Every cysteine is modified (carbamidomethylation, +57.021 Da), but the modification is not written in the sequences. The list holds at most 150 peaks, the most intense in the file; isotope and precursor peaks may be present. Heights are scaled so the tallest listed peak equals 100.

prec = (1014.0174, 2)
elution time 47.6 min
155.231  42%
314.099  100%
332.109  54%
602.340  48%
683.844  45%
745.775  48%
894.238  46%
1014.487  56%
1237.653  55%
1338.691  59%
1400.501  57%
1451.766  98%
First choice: DESLMITFNNFLLNEVK
Chance of being right: 90%
Calculated monoisotopic mass: 2026.0081 Da
Matched intensity: 59%
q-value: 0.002
Precursor neutral mass: 2026.020 Da
Order not fixed by the main ion series: D1-S3, L4-M5, F8-L12, L13-K17
Identified fragments: 314.10 b3-H2O; 332.11 b3; 602.34 y5; 1237.65 y10; 1338.69 y11; 1451.77 y12

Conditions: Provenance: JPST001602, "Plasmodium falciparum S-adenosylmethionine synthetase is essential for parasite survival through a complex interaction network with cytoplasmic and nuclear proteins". Conditions of this sample: organism: Plasmodium falciparum; strain: NF54; extract: streptavidin pull-down of biotinylated proteins; method: nanoLC-MS/MS Orbitrap Exploris 480 DDA positive mode. Proteins were cut into peptides with trypsin. How were the ions fragmented? By HCD.